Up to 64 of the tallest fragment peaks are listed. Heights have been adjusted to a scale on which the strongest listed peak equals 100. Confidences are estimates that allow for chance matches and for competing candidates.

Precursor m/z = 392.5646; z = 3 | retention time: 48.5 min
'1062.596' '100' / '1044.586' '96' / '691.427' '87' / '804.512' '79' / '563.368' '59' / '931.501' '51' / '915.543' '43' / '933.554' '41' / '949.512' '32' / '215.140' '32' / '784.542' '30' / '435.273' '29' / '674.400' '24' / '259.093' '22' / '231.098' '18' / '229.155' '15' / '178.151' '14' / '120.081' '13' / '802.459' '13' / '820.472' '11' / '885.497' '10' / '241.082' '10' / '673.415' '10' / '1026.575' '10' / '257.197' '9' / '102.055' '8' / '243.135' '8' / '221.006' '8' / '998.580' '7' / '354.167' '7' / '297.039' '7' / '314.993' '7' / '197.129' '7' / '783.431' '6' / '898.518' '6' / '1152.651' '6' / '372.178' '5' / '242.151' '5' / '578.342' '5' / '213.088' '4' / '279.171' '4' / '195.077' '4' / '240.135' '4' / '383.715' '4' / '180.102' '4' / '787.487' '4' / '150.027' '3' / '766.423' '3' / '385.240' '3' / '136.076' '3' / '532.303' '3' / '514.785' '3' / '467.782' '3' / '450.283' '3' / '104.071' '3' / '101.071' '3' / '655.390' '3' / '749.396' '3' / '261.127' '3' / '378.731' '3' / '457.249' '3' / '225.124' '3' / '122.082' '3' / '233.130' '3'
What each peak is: {"y8": 1062.596, "b8": 1044.586, "y5": 691.427, "y6": 804.512, "y4": 563.368, "y7-H2O": 915.543, "y7": 933.554, "a2": 215.140, "y3": 435.273, "y5-NH3": 674.400, "int EE": 259.093, "int EE-CO": 231.098, "imm(F)": 120.081, "int EE-H2O": 241.082, "b8-H2O": 1026.575, "imm(E)": 102.055, "b2": 243.135, "b3-H2O": 354.167, "b3": 372.178, "int LQ": 242.151, "y2": 279.171, "y6-NH3": 787.487, "imm(Q)": 101.071, "b2-H2O": 225.124}
Sequences that fit:
  LEELQKRFI (0.99)
PTMs: none | Precursor mass error: +0.8 ppm | Share of listed intensity explained: 69% | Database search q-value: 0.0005 | Organism: Homo sapiens | Residues the ladder does not order: none

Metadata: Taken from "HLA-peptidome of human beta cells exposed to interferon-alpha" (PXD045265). This one is from Homo sapiens. Sample details: strain: ECN90 beta-cell line; material: pancreatic beta cells; treatment: interferon-alpha; fraction: even HPLC fractions pool. Digestion enzyme: none used. Instrument | Q Exactive HF.